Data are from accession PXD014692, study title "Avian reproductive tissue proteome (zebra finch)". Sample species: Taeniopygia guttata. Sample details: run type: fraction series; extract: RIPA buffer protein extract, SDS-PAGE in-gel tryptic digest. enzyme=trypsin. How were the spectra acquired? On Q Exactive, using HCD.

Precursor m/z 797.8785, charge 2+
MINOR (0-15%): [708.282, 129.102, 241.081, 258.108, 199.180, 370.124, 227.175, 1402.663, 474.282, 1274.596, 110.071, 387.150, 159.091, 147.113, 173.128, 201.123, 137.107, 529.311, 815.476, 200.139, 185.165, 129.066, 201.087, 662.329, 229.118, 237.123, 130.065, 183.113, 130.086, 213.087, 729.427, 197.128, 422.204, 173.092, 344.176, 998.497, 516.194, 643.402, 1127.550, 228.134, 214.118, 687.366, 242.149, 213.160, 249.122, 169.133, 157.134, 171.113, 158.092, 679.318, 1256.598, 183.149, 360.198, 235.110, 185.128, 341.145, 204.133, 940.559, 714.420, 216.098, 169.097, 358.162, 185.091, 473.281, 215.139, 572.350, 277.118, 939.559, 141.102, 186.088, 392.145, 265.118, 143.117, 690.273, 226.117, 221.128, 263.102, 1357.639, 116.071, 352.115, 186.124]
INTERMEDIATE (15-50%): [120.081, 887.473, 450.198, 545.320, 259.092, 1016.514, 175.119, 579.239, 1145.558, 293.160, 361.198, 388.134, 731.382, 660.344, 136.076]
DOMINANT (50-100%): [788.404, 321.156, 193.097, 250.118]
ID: no reliable match
Observed mass: 1593.742 Da